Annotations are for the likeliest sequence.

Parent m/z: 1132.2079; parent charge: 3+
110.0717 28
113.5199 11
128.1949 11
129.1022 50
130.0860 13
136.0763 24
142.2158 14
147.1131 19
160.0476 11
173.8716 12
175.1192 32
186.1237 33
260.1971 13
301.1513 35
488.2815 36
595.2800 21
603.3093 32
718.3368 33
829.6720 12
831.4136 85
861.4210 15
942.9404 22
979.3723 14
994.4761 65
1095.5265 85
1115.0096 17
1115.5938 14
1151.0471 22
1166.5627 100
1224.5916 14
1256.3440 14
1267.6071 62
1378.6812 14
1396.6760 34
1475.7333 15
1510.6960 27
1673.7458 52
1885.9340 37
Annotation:
175.1192,y1 +R
488.2815,y4 +LAE
603.3093,y5 +D
718.3368,y6 +D
831.4136,y7 +I
994.4761,y8 +Y
1095.5265,y9 +T
1166.5627,y10 +A
1267.6071,y11 +T
1396.6760,y12 +E
1510.6960,y13 +N
1673.7458,y14 +Y
186.1237,b2 +GK
301.1513,b3 +D
595.2800,b5 +FF
861.4210,b14++
1115.0096,b18++
110.0717,imm. H
136.0763,imm. Y
Sequence: GKDFFTLHEKFEELYNETATYIDDLAER (very strong)
Mods: none | Calculated monoisotopic mass: 3393.6041 Da | Error: -0.7 ppm | Share of listed intensity explained: 71% | Cleavages seen: 15 of 27 | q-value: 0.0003 | Species: Bacillus subtilis | Neutral mass: 3393.602 Da | Residues the ladder does not order: G1-K2, T6-L14, L25-E27

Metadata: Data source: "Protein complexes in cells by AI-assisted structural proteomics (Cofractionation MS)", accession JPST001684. The sample derives from Bacillus subtilis subsp. subtilis str. 168. Conditions of this sample: strain: 168. Cleaved with trypsin. Mass spectrometer: Q Exactive.